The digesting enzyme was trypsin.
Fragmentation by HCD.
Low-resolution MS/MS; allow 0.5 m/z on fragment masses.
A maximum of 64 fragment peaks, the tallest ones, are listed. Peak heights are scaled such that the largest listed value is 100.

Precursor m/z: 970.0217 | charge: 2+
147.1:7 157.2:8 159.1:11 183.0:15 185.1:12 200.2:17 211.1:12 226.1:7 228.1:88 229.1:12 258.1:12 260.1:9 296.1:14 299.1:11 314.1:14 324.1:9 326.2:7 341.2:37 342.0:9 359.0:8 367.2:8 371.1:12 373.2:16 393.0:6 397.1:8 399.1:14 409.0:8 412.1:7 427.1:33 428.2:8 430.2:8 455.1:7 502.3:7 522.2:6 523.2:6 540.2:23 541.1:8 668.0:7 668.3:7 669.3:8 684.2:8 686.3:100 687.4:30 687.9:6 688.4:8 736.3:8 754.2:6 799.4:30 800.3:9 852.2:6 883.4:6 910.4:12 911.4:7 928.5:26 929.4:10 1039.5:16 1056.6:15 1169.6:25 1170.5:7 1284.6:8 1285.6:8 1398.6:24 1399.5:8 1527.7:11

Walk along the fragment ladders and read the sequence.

At charge 2+, a precursor m/z of 970.0217 gives a neutral mass of 1938.029 Da.

Starting from water plus a proton (19.018), the y series reads from the C-terminus:
y1 147.1: +128.1 = K/Q
y2 260.1: +113.0 = L/I
y3 373.2: +113.1 = L/I
y4 502.3: +129.1 = E
y6 686.3: +184.0 = a gap that may be A + L/I, or P + S (this step gives no order)
y7 799.4: +113.1 = L/I
y8 928.5: +129.1 = E
y9 1056.6: +128.1 = K/Q
y10 1169.6: +113.0 = L/I
y11 1284.6: +115.0 = D
y12 1398.6: +114.0 = N
y13 1527.7: +129.1 = E
Subtract the last y ion from the whole peptide (MH+): 411.3 = a gap, not read here

Here is the b series, read from the N-terminus and starting from a proton (1.007):
b2 228.1: +227.1 = a gap that may be A + R, or K/Q + V, or L/I + N (this step gives no order)
b3 341.2: +113.1 = L/I
b4 412.1: +70.9 = A
b? 883.4: +471.3 = a gap, not read here

That gives {227.1}LAENDL(K/Q)EL{184.0}ELL(K/Q); these steps do not settle the rest. Read L as L or I.

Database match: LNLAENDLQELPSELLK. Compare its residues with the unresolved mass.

The gap of 227.1 is LN, calculated 227.127.
The gap of 184.0 is PS, calculated 184.085.
Total: 1938.031 Da calculated, 1938.029 Da from the precursor.

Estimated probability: 99%
Peak assignments:
- y6, 686.3
- b2, 228.1
- b3, 341.2
- y7, 799.4
- y6+i, 687.4
- y8, 928.5
- y10, 1169.6
- y12, 1398.6
- a2, 200.2
- y9-NH3, 1039.5
- y3, 373.2
- y9, 1056.6
- y8-H2O, 910.4
- b2-NH3, 211.1
- y13, 1527.7
- y8+i, 929.4
- b3-NH3, 324.1
- y7+i, 800.3
- y2, 260.1
- y12+i, 1399.5
- y6-NH3, 669.3
- y11, 1284.6
- b4, 412.1
- y10+i, 1170.5
- y6-H2O, 668.3
- y1, 147.1
- y4, 502.3
- b8, 883.4
- b5-H2O, 523.2